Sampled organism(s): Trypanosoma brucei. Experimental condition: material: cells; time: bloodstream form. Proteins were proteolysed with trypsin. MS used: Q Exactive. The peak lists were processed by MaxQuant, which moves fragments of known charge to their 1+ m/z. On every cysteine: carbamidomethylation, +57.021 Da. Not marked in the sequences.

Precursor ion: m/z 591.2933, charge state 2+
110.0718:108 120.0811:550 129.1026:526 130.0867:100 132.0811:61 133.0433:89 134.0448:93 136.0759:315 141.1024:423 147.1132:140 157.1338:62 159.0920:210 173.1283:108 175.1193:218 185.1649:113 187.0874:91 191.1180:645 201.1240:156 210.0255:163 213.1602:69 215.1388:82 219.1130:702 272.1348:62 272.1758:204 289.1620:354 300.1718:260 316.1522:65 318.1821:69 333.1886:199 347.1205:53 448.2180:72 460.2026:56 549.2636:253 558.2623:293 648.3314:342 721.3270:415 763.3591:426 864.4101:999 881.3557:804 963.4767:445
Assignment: AFVTDVTN[+0.9840]ASR
P(correct): 99%
Monoisotopic mass: 1180.5724 Da
Error: -0.3 ppm
Share of listed intensity explained: 53%
Bonds covered: 8 of 10
Order taken from the database: A1-F2, A9-S10
Explained peaks:
110.0718 108 unknown
120.0811 550 imm. F
129.1026 526 unknown
130.0867 100 unknown
132.0811 61 unknown
133.0433 89 unknown
134.0448 93 unknown
136.0759 315 unknown
141.1024 423 unknown
147.1132 140 unknown
157.1338 62 unknown
159.0920 210 unknown
173.1283 108 int(VT-CO)
175.1193 218 y1
185.1649 113 unknown
187.0874 91 unknown
191.1180 645 a2
201.1240 156 int(VT)
210.0255 163 unknown
213.1602 69 unknown
215.1388 82 unknown
219.1130 702 b2
272.1348 62 unknown
272.1758 204 unknown
289.1620 354 unknown
300.1718 260 b3-H2O
316.1522 65 int(VTD)
318.1821 69 b3
333.1886 199 y3
347.1205 53 unknown
448.2180 72 y4
460.2026 56 unknown
549.2636 253 y5
558.2623 293 unknown
648.3314 342 y6
721.3270 415 unknown
763.3591 426 y7
864.4101 999 y8
881.3557 804 unknown
963.4767 445 y9